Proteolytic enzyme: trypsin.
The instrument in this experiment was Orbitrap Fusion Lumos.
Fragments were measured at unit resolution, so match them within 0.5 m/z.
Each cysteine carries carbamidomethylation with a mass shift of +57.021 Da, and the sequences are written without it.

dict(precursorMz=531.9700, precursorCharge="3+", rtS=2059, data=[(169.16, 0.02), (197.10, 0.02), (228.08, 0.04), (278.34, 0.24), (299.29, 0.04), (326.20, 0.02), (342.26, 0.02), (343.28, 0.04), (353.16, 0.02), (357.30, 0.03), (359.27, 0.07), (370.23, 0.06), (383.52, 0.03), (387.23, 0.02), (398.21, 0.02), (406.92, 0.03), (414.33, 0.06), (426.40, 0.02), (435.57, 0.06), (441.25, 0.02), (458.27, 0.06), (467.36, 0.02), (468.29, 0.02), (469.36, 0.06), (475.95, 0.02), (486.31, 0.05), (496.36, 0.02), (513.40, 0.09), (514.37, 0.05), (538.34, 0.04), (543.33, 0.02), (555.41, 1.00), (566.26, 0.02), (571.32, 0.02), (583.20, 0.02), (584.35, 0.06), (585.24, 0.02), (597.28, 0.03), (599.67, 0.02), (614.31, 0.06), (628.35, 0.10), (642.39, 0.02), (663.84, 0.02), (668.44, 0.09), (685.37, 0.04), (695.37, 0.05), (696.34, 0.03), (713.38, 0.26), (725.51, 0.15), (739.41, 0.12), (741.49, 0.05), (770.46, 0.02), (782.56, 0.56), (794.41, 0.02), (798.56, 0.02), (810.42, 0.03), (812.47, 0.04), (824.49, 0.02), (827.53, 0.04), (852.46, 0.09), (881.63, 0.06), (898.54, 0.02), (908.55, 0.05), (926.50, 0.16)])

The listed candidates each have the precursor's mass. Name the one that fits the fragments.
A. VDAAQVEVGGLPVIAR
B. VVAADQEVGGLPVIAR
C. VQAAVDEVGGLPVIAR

VQAAVDEVGGLPVIAR, candidate C. Matched b and y ions stand at 14 for A, 13 for B and 17 for C.

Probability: 99%
Interpreted peaks: 228.08: b2, 278.34: y5^2+, 299.29: b3, 359.27: y3, 370.23: b4, 406.92: b8^2+, 458.27: y4, 469.36: b5, 538.34: y5-17, 555.41: y5, 584.35: b6, 585.24: b6 M+1, 668.44: y6, 685.37: a7, 695.37: b7-18, 713.38: b7, 725.51: y7, 782.56: y8, 812.47: b8, 852.46: b9-17, 881.63: y9, 926.50: b10